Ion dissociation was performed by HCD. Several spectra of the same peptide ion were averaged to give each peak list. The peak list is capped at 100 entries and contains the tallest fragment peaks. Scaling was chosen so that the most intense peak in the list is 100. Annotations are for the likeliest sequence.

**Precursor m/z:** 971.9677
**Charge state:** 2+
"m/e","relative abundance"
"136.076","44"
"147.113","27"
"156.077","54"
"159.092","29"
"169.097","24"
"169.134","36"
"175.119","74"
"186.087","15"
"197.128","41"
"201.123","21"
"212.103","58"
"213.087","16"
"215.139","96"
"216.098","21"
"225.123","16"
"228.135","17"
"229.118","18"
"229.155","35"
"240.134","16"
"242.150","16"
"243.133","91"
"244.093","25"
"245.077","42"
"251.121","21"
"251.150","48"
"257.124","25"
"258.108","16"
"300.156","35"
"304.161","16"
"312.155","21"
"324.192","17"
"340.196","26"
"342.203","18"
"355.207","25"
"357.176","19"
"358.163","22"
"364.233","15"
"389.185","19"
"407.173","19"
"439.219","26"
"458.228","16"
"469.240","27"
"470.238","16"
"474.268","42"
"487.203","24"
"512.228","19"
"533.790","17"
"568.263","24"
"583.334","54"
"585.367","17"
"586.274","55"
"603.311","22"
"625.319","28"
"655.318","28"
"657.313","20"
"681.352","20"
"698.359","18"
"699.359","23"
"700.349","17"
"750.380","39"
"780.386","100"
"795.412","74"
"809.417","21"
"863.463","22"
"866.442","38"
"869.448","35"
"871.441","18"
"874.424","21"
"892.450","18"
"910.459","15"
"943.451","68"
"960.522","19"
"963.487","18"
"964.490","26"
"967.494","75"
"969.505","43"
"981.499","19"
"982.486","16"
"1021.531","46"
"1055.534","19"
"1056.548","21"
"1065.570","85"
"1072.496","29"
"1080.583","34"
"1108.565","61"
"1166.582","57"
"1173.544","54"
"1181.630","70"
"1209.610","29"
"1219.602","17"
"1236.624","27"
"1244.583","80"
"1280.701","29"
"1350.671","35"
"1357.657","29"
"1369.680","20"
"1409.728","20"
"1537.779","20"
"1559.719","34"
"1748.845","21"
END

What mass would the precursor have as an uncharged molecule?
From (m/z − 1.00728) × 2 we get 1941.921 Da.

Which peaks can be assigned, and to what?
136.076 [Y immonium], 156.077 [y1], 215.139 [a2], 225.123 [b2-H2O], 243.133 [b2], 312.155 [internal-PDV], 324.192 [b3-H2O], 340.196 [y3], 342.203 [b3], 358.163 [internal-N[Deamidated]EI], 439.219 [b4-H2O], 469.240 [y4], 470.238 [y4 isotope], 568.263 [b5-H2O], 586.274 [b5], 625.319 [internal-PDVELA], 681.352 [b6-H2O], 699.359 [b6], 780.386 [y7], 871.441 [b8], 943.451 [y8], 982.486 [b9-H2O], 1072.496 [y9], 1173.544 [y10], 1244.583 [y11], 1357.657 [y12]

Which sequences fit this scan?
EIVN[Deamidated]EIATEYPDVELAH
Conf.: 99%
Competing matches: n/a

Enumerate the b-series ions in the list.
b2, b3, b5, b6 and b8.

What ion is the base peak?
Assignment for m/z 780.386: y7, i.e. the last 7 residues (PDVELAH), charge 1+.

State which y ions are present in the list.
y1, y3, y4, y7, y8, y9, y10, y11 and y12.